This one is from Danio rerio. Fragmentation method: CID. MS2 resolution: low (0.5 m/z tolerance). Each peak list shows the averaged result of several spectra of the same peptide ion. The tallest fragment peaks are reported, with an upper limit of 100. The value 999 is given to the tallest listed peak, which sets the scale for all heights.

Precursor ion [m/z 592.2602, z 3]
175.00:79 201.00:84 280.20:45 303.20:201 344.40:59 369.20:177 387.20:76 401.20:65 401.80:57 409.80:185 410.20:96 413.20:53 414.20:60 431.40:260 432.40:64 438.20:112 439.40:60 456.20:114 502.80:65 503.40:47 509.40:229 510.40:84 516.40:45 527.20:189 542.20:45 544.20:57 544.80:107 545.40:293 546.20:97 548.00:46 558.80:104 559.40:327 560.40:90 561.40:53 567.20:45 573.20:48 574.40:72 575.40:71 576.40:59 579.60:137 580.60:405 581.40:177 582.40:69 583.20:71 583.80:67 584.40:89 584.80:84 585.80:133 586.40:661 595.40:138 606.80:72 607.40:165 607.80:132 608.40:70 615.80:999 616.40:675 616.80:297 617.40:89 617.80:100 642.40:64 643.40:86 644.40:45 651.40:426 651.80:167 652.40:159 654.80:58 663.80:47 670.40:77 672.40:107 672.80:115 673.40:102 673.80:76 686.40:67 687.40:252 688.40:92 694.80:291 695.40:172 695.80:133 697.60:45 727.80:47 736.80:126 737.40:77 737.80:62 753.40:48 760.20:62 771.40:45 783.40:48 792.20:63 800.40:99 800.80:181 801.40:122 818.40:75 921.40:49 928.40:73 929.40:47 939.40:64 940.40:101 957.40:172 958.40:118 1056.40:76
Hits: {"EGAESAPEGEMQQQQR": "confident"}
Chemical formula: C69H111N23O30S
Protein: Y-box-binding protein 1 (ybx1, B5DE31)
Stretches of unproven order: E1-E4, P7-E8, G9-E10
Assignments: y2 = 303.20, b4-H2O = 369.20, b4 = 387.20, y6(2+) = 409.80, y3 = 431.40, y3 iso1 = 432.40, b5-H2O = 456.20, y8(2+) = 502.80, b11(2+) = 544.80, y4 = 559.40, y4 iso1 = 560.40, precursor-H2O(3+) = 586.40, y10(2+) = 615.80, y11(2+) = 651.40, y5-NH3 = 670.40, b13(2+) = 672.80, y5 = 687.40, y5 iso1 = 688.40, y12(2+) = 694.80, b14(2+) = 736.80, b8-H2O = 753.40, b8 = 771.40, b15(2+) = 800.80, y6 = 818.40, b10-H2O = 939.40, b10 = 957.40, b10 iso1 = 958.40